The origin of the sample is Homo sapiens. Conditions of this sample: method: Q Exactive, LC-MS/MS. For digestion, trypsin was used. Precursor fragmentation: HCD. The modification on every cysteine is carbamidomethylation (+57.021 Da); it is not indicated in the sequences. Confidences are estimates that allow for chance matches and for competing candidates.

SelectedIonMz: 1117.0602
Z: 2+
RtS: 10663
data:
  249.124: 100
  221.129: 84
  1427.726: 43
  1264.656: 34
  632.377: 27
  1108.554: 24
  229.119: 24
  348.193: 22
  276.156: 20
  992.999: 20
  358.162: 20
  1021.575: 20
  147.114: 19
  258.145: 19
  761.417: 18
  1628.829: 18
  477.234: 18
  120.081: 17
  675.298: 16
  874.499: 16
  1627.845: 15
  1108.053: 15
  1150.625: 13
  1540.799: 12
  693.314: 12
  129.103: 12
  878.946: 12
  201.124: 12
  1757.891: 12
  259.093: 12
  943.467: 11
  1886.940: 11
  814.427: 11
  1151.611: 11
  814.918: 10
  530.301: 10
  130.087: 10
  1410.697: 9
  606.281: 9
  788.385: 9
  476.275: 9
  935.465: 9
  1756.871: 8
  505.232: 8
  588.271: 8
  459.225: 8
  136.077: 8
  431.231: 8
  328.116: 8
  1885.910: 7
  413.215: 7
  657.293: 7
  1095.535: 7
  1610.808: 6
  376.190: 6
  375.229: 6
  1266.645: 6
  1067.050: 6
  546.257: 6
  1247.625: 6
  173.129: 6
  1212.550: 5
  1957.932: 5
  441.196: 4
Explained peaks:
147.114: y(1) +K
276.156: y(2) +E
375.229: y(3) +V
476.275: y(4) +T
632.377: y(5) +R
761.417: y(6) +E
874.499: y(7) +L
1021.575: y(8) +F
1150.625: y(9) +E
1264.656: y(10) +N
1427.726: y(11) +Y
1540.799: y(12) +I
1627.845: y(13) +S
814.427: y(13)++
1756.871: y(14) +E
878.946: y(14)++
1885.910: y(15) +E
943.467: y(15)++
992.999: y(16)++ +V
249.124: b(2) +TF
348.193: b(3) +V
477.234: b(4) +E
606.281: b(5) +E
693.314: b(6) +S
1212.550: b(10)
129.103: y(1)-H2O
130.087: y(1)-NH3
258.145: y(2)-H2O
1247.625: y(10)-NH3
1410.697: y(11)-NH3
1610.808: y(13)-NH3
459.225: b(4)-H2O
588.271: b(5)-H2O
675.298: b(6)-H2O
788.385: b(7)-H2O
221.129: a(2)
1108.053: precursor-H2O++
1108.554: precursor-NH3++
173.129: int. SI-CO
201.124: int. SI
229.119: int. VE
259.093: int. EE
358.162: int. VEE
376.190: int. FVE
505.232: int. FVEE
120.081: F immonium
136.077: Y immonium
Top hit: TFVEESIYNEFLERTVEK
How sure: firm, 99%
Modified residues: none; Chemical formula: C101H153N23O34; Precursor error: +4.8 ppm; Taxon: Homo sapiens; Order not fixed by the main ion series: T1-F2